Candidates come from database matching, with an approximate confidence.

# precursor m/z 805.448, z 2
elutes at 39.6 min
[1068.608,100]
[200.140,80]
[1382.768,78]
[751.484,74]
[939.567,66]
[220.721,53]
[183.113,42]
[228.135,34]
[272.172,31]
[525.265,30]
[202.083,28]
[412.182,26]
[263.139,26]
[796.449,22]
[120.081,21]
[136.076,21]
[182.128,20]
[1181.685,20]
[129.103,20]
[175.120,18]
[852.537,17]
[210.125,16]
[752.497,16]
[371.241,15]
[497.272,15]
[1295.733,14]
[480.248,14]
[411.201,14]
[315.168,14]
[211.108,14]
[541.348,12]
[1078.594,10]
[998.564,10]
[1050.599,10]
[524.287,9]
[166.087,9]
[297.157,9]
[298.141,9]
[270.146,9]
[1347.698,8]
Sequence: QVSNIESTPLGLVPR 0.99
Calculated monoisotopic mass: 1608.8835 Da
Share of listed intensity explained: 72%
Bonds covered: 11 of 14
Protein: Microtubule associated protein SPM2 (BN1205_033800, A0A125YHY8)
Location: 255-269
Precursor neutral mass: 1608.881 Da
Assigned peaks: 175.120 -> y1, 200.140 -> a2, 202.083 -> int. SN, 210.125 -> b2-H2O, 211.108 -> b2-NH3, 228.135 -> b2, 272.172 -> y2, 297.157 -> b3-H2O, 298.141 -> b3-NH3, 315.168 -> b3, 371.241 -> y3, 411.201 -> b4-H2O, 412.182 -> b4-NH3, 524.287 -> b5-H2O, 525.265 -> b5-NH3, 541.348 -> y5, 751.484 -> y7, 796.449 -> prec-H2O(2+), 852.537 -> y8, 939.567 -> y9, 1050.599 -> y10-H2O, 1068.608 -> y10, 1181.685 -> y11, 1295.733 -> y12, 1382.768 -> y13

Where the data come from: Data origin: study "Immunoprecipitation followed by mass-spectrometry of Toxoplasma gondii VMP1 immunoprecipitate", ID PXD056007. Species: Toxoplasma gondii RH. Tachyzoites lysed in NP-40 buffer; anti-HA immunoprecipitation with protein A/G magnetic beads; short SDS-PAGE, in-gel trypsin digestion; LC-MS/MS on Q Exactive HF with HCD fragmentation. Conditions of this sample: strain: RH TIR1; material: tachyzoites grown in human foreskin fibroblasts; genotype: VMP1 auxin-inducible degron, HA-tagged; treatment: no auxin (IAA); time: 48 h post-infection; extract: anti-HA immunoprecipitate. Protein cleavage by trypsin. Spectra were acquired by HCD fragmentation; the instrument was Q Exactive HF.